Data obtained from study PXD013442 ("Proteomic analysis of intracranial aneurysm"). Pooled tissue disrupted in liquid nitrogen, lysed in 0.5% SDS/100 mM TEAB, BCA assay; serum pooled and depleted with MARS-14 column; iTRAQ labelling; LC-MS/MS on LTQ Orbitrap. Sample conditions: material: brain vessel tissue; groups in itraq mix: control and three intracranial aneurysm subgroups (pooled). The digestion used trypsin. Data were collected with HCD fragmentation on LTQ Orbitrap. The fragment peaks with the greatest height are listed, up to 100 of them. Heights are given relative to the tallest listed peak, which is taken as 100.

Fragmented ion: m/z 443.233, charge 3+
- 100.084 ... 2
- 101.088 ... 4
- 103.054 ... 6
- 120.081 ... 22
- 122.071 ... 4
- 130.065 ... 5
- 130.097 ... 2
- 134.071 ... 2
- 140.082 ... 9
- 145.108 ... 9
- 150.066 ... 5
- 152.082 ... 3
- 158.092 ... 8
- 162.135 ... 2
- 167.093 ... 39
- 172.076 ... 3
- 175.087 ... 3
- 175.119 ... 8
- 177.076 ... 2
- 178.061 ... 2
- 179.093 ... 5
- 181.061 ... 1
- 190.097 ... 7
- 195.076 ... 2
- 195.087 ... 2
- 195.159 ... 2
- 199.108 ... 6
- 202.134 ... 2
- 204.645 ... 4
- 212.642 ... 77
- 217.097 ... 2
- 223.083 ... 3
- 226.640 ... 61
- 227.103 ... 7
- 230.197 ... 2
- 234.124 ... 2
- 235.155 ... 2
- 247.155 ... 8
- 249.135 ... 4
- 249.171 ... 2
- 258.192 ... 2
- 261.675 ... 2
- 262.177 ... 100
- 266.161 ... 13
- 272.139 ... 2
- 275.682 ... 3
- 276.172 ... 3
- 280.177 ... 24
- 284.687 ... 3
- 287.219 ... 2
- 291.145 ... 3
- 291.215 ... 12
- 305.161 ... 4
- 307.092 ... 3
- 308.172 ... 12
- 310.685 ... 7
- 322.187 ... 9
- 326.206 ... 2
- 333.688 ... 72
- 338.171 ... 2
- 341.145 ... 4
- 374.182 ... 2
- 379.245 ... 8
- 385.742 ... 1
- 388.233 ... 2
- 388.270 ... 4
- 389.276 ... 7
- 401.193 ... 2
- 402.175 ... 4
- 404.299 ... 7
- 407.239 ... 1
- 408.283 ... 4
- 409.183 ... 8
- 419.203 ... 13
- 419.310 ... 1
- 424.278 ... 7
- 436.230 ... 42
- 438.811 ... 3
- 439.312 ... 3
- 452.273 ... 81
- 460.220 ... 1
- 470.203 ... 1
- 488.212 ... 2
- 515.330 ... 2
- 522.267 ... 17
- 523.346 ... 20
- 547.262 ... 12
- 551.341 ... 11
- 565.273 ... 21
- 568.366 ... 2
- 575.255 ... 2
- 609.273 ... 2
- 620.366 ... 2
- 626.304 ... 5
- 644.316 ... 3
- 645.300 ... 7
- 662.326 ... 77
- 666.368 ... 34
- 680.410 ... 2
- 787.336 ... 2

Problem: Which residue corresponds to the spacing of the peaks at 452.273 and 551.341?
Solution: Gap of 99.068 observed, consistent with residue mass 99.068 for valine (V).

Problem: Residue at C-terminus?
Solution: R, that is, arginine.

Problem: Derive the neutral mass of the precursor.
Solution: Computed: 1326.677 Da. Method: (m/z − 1.00728) × 3.

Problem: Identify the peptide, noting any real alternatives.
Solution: (+144.10)-LH(+57.02)VDPENFR
Match probability: 0.90
Other contenders: nothing close

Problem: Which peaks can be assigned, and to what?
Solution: 120.08: imm(F), 145.11: tag ion, 158.09: y1-NH3, 175.12: y1, 199.11: internal-PE-CO, 226.64: b2(2+), 227.10: internal-PE, 230.20: a1, 258.19: b1, 276.17: b3(2+), 305.16: y2-NH3, 322.19: y2, 333.69: b4(2+), 341.15: internal-PEN, 409.18: internal-H(+57.02)VD, 419.20: y3-NH3, 424.28: a2, 436.23: y3, 452.27: b2, 488.21: internal-PENF, 523.35: a3, 547.26: y4-H2O, 551.34: b3, 565.27: y4, 644.32: y5-H2O, 645.30: y5-NH3, 662.33: y5, 666.37: b4

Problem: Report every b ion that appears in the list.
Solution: b1, b2, b3 and b4.